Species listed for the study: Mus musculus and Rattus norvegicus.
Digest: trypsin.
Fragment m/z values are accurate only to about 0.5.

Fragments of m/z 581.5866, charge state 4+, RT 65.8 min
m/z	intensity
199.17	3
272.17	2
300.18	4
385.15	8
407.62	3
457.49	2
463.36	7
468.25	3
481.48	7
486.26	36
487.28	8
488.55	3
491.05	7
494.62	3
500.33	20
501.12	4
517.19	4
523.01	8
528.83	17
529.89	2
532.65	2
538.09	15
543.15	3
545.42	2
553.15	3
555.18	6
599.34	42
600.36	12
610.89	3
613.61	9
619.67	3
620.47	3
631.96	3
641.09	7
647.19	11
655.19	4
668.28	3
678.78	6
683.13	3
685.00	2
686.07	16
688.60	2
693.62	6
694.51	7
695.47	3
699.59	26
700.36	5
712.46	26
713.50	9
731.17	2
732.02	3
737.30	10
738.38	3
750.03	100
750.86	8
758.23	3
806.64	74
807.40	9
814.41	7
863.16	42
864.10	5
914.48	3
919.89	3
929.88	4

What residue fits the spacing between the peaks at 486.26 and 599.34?
The residue matching the gap of 113.08 is leucine or isoleucine (L/I), residue mass 113.08.

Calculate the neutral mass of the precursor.
2322.317 Da, obtained as 4 × (m/z − 1.00728).

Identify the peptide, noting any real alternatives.
1) LENPADRVHPIQQILITLPR (very high)

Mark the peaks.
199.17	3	?
272.17	2	y2
300.18	4	?
385.15	8	y3
407.62	3	?
457.49	2	?
463.36	7	?
468.25	3	?
481.48	7	?
486.26	36	y4
487.28	8	y4 iso1
488.55	3	?
491.05	7	?
494.62	3	?
500.33	20	b13+++
501.12	4	?
517.19	4	?
523.01	8	?
528.83	17	?
529.89	2	?
532.65	2	?
538.09	15	b14+++
543.15	3	?
545.42	2	?
553.15	3	?
555.18	6	?
599.34	42	y5
600.36	12	y5 iso1
610.89	3	?
613.61	9	b16+++ or b11-NH3++
619.67	3	?
620.47	3	?
631.96	3	?
641.09	7	?
647.19	11	b17+++
655.19	4	?
668.28	3	?
678.78	6	?
683.13	3	?
685.00	2	?
686.07	16	b12++
688.60	2	?
693.62	6	?
694.51	7	?
695.47	3	?
699.59	26	?
700.36	5	?
712.46	26	y6
713.50	9	y6 iso1
731.17	2	?
732.02	3	?
737.30	10	?
738.38	3	?
750.03	100	b13++
750.86	8	?
758.23	3	?
806.64	74	b14++
807.40	9	?
814.41	7	?
863.16	42	b15++
864.10	5	?
914.48	3	?
919.89	3	?
929.88	4	?

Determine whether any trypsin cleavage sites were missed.
1 missed, following R7.

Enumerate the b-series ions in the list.
b12, b13, b14, b15 and b17.

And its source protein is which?
SLIT-ROBO Rho GTPase-activating protein 3 (Srgap3, Q812A2, Mus musculus), residues 606 to 625; it is shared, with other genes numbering 1.

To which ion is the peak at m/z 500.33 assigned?
The peak at m/z 500.33 is the ion b13+++, which here means the first 13 residues (LENPADRVHPIQQ), charge 3+.